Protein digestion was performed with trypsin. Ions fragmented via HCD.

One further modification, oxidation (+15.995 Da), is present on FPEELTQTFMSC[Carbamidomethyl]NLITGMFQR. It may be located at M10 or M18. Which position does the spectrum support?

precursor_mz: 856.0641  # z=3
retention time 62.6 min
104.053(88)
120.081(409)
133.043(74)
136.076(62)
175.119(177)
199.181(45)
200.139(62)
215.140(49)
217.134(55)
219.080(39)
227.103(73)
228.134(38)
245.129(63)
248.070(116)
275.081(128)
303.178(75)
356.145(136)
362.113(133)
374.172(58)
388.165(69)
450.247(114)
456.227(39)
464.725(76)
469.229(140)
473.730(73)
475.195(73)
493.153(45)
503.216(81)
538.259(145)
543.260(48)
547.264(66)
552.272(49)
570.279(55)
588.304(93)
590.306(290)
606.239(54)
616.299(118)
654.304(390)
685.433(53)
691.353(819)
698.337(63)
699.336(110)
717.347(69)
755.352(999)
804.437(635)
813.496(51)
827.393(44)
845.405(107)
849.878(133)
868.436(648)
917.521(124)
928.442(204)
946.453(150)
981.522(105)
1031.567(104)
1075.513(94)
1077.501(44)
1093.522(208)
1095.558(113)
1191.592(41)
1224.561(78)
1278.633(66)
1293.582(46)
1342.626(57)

The assignment to M18 agrees with y5 at 654.304, y6 at 755.352 and y7 at 868.436, while the assignment to M10 does not. It is on M18, making the peptide FPEELTQTFMSC[Carbamidomethyl]NLITGM[Oxidation]FQR.

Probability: 95%
Annotation: 104.053 (Imm-M), 120.081 (Imm-F), 133.043 (Imm-C(cam)), 175.119 (y1), 200.139 (internal NL-28), 215.140 (internal LT), 217.134 (a2), 219.080 (internal MS), 227.103 (internal PE), 228.134 (internal NL), 245.129 (b2), 248.070 (internal SC[Carbamidomethyl]), 275.081 (internal C[Carbamidomethyl]N), 303.178 (y2), 356.145 (internal PEE), 362.113 (internal SC[Carbamidomethyl]N), 374.172 (b3), 388.165 (internal C[Carbamidomethyl]NL), 450.247 (y3), 469.229 (internal PEEL), 475.195 (internal SC[Carbamidomethyl]NL), 493.153 (internal MSC[Carbamidomethyl]N), 503.216 (b4), 570.279 (internal PEELT), 588.304 (a5), 590.306 (y5-64), 616.299 (b5), 654.304 (y5), 691.353 (y6-64), 698.337 (internal PEELTQ), 699.336 (b6-18), 717.347 (b6), 755.352 (y6), 804.437 (y7-64), 827.393 (b7-18), 845.405 (b7), 868.436 (y7), 917.521 (y8-64), 928.442 (b8-18), 946.453 (b8), 981.522 (y8), 1031.567 (y9-64), 1075.513 (b9-18), 1093.522 (b9), 1095.558 (y9), 1191.592 (y10-64), 1224.561 (b10), 1278.633 (y11-64), 1293.582 (b11-18), 1342.626 (y11)